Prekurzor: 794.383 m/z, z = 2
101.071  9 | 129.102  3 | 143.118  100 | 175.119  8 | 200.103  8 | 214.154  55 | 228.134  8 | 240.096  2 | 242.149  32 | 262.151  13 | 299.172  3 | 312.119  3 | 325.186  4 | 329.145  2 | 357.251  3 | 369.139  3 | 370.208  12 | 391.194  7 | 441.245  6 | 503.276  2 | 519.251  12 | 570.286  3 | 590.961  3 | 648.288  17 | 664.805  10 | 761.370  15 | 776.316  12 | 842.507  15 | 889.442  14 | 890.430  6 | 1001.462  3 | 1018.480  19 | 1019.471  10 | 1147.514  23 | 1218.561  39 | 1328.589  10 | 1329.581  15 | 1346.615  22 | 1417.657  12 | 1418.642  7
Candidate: [Carbamidomethyl]-LAQAEEQLEQESR
Confidence: moderate
Peak identities: 101.071 (imm(Q)); 143.118 (a1+); 175.119 (y1+); 200.103 (internal AQ); 214.154 (a2+); 242.149 (b2+); 262.151 (y2+); 329.145 (internal QAE); 370.208 (b3+); 391.194 (y3+); 441.245 (b4+); 519.251 (y4+); 570.286 (b5+); 648.288 (y5+); 664.805 (y11-H2O++); 761.370 (y6+); 889.442 (y7+); 1001.462 (y8-NH3+); 1018.480 (y8+); 1147.514 (y9+); 1218.561 (y10+); 1329.581 (y11-NH3+); 1346.615 (y11+); 1417.657 (y12+)

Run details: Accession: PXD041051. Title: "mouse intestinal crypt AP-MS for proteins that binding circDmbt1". Biological source: Mus musculus. Conditions of this sample: material: intestinal crypt protein extract; treatment: circDmbt1 RNA probe pull-down; extract: biotin RNA probe pull-down eluate. Proteins were digested with trypsin. How were the spectra acquired? On Q Exactive, using HCD.